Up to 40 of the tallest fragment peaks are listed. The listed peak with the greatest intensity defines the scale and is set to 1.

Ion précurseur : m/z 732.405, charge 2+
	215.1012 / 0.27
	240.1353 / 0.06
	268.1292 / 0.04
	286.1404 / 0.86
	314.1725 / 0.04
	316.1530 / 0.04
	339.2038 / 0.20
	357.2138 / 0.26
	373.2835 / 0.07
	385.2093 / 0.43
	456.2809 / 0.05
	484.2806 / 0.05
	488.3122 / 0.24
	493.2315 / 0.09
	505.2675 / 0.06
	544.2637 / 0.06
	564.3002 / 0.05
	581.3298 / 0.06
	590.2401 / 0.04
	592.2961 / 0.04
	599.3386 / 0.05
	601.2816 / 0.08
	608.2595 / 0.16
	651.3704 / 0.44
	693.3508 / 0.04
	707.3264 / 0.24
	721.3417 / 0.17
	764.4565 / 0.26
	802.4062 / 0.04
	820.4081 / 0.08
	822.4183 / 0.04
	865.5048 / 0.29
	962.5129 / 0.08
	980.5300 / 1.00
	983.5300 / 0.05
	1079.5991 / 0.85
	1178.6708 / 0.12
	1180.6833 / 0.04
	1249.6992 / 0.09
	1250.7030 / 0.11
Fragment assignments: 215.1012 [b2], 268.1292 [b3-H2O], 286.1404 [b3], 314.1725 [internal VVD], 316.1530 [internal VDT], 357.2138 [a4], 373.2835 [y3], 385.2093 [b4], 456.2809 [a5], 484.2806 [b5], 488.3122 [y4], 493.2315 [internal DTIY], 505.2675 [internal IYDL], 581.3298 [y10-NH3++], 651.3704 [y5], 764.4565 [y6], 865.5048 [y7], 962.5129 [y8-H2O], 980.5300 [y8], 1079.5991 [y9], 1178.6708 [y10], 1249.6992 [y11], 1250.7030 [y11 iso1]
ID: VDAVVDTIYDLLK (possible, 50%); else VDAVVDTIYDILK (possible, 50%)

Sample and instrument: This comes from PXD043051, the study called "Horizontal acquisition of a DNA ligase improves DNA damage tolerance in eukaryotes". The analysed material came from Adineta vaga. The sample: material: whole animal soluble protein extract. The sample was digested using trypsin. Instrument = timsTOF Pro.